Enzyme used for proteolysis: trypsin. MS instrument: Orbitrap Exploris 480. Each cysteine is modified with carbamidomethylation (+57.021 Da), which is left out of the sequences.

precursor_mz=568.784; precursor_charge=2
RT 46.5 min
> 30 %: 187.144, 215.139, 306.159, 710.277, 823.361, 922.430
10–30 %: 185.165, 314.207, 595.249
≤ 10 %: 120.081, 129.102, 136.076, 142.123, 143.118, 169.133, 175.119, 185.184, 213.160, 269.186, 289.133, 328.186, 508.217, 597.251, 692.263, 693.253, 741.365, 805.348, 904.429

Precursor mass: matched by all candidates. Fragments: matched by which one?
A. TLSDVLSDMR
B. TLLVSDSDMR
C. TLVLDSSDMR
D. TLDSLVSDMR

C - TLVLDSSDMR.

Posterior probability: 0.99
Peaks accounted for: [(187.144, "a2"), (215.139, "b2"), (823.361, "y7"), (922.430, "y8"), (710.277, "y6"), (306.159, "y2"), (595.249, "y5"), (314.207, "b3"), (185.165, "int. LV-CO"), (175.119, "y1"), (213.160, "int. LV"), (508.217, "y4"), (693.253, "y6-NH3"), (805.348, "y7-H2O"), (289.133, "y2-NH3"), (692.263, "y6-H2O"), (328.186, "int. VLD")]